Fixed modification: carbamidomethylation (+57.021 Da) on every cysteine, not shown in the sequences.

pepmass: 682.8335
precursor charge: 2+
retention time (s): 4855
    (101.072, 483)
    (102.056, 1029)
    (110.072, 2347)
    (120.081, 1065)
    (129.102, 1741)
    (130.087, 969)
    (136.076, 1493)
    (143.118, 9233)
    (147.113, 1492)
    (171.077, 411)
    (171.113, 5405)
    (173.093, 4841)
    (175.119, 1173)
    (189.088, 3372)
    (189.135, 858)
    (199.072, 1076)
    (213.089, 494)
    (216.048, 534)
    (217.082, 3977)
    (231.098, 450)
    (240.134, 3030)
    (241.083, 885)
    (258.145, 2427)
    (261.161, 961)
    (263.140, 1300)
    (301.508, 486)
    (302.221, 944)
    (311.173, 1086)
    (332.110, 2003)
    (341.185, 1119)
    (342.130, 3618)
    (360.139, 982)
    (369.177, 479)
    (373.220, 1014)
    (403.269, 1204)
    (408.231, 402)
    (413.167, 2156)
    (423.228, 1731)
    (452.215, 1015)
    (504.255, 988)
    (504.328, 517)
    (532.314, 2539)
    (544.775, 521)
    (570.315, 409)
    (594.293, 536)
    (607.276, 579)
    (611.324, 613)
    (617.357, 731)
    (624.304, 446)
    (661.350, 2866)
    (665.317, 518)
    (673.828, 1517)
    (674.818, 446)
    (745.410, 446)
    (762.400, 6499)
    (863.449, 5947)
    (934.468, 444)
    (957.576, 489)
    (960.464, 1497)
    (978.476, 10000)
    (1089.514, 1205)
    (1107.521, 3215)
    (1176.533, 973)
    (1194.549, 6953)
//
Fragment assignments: 189.135 -> y1 +R(+14.02) | 302.221 -> y2 +L | 403.269 -> y3 +T | 532.314 -> y4 +E | 661.350 -> y5 +E | 762.400 -> y6 +T | 863.449 -> y7 +T | 978.476 -> y8 +D | 1107.521 -> y9 +E | 1194.549 -> y10 +S | 171.113 -> b2 +GL | 258.145 -> b3 +S | 1176.533 -> b11 | 423.228 -> y7-H2O++ | 960.464 -> y8-H2O | 1089.514 -> y9-H2O | 240.134 -> b3-H2O | 369.177 -> b4-H2O | 143.118 -> a2 | 673.828 -> precursor-H2O++ | 189.088 -> int(SE-CO) | 199.072 -> int(SE-H2O) | 213.089 -> int(TE-H2O) | 217.082 -> int(SE) | 231.098 -> int(TE) | 332.110 -> int(SED) | 342.130 -> int(TEE-H2O) | 360.139 -> int(TEE) | 102.056 -> E immonium
Peptide call: GLSEDTTEETLR(+14.02) (0.70) or GLSEDTTEE(+14.02)TLR (0.15)
The fragments leave the site open.

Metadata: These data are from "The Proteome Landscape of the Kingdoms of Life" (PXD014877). Conditions of this sample: organism: Gallus gallus; fraction: high-pH fraction 7. The peptides result from digestion with trypsin. Recorded with HCD fragmentation (instrument: Q Exactive).